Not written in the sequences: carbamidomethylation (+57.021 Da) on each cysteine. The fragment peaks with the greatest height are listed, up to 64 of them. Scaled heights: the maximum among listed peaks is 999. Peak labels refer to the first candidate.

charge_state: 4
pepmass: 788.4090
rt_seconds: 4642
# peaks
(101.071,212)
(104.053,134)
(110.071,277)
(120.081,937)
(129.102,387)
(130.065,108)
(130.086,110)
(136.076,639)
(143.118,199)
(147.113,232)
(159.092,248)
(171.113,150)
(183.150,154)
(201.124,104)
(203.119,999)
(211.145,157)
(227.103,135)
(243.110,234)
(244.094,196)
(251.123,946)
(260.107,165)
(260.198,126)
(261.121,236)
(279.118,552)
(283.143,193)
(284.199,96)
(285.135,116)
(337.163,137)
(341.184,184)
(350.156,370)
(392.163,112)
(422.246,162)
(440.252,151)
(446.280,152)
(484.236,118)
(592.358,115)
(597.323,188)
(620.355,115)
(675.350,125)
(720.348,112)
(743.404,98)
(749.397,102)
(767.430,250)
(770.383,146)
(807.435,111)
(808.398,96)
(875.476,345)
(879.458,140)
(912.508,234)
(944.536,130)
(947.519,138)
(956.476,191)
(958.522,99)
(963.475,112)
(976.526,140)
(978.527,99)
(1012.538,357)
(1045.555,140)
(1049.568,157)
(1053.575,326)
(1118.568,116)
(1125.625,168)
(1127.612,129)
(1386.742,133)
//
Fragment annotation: 147.113 (y1 +K); 260.198 (y2 +L); 446.280 (y3 +W); 675.350 (y5 +ND); 875.476 (y7 +SI); 1012.538 (y8 +H); 1125.625 (y9 +L); 1386.742 (y11 +NF); 807.435 (y13++ +VQ); 912.508 (y15++ +PL); 976.526 (y16++ +Q); 1053.575 (y18++ +PG); 279.118 (b2 +FM); 350.156 (b3 +A); 1045.555 (b9); 129.102 (y1-H2O); 130.086 (y1-NH3); 749.397 (y12-NH3++); 1118.568 (y19-NH3++); 743.404 (b7-H2O); 251.123 (a2); 143.118 (AV-CO internal); 171.113 (AV internal); 183.150 (PL-CO internal); 201.124 (SI internal); 211.145 (PL internal); 243.110 (QN internal); 283.143 (PGQ internal); 284.199 (AVL internal); 285.135 (HF internal); 337.163 (AQH internal); 484.236 (AQHF internal); 101.071 (Q immonium); 104.053 (M immonium); 110.071 (H immonium); 120.081 (F immonium); 159.092 (W immonium)
Interpretation: FMAVLAQHFPGQPLVQNFLHSINDWLK
Assignment confidence: 90%
Modifications: none
Elemental formula: C149H220N38O36S
Calculated mass: 3149.6273 Da
Mass error: -6.5 ppm
Share of listed intensity explained: 62%
Backbone bonds with an ion: 14 of 26
Source protein: Sulfhydryl oxidase (QSOX1, A0A6J2ES96)
Protein positions: 332-358
Neutral mass: 3149.607 Da
Stretches of unproven order: F1-M2, V4-F9, P10-G11, P13-L14, V15-Q16, N17-F18, S21-I22, N23-D24

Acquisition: The sample was sourced from Zalophus californianus. The sample: material: plasma, undepleted. Enzyme used for proteolysis: trypsin. The mass spectrometer used for acquisition was Orbitrap Fusion Lumos.